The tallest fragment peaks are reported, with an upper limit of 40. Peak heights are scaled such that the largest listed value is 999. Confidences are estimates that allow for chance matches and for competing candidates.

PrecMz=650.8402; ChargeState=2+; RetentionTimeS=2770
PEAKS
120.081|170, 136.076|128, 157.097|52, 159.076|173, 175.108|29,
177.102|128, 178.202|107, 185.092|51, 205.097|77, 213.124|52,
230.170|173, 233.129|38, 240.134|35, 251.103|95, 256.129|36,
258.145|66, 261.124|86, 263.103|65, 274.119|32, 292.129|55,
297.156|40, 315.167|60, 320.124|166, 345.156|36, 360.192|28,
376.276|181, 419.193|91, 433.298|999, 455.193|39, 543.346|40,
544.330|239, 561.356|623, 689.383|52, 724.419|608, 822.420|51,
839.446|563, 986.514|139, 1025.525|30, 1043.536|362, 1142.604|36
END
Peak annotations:
376.276,y1
433.298,y2
561.356,y3
724.419,y4
839.446,y5
986.514,y6
1043.536,y7
1142.604,y8
159.076,b2
258.145,b3
315.167,b4
543.346,y3-H2O
544.330,y3-NH3
822.420,y5-NH3
1025.525,y7-H2O
240.134,b3-H2O
297.156,b4-H2O
157.097,int. VG
177.102,int. GF-CO
205.097,int. GF
263.103,int. FD
292.129,int. YQ
320.124,int. GFD
419.193,int. VGFD
120.081,imm(F)
136.076,imm(Y)
230.170,tag ion
Proposed sequence: SAVGFDYQGK(tmt)
ID confidence: almost certain, 99%
Modifications: a TMT 6/10/11-plex tag on K10; Calculated mass: 1299.6662 Da; Share of listed intensity explained: 89%; Species: Mus musculus; Precursor neutral mass: 1299.666 Da; Order taken from the database: S1-A2

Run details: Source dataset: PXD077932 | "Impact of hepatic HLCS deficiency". The sample originates from Mus musculus. Protein digestion was performed with trypsin. Fragmentation was carried out by HCD, with Orbitrap Fusion Lumos as the instrument.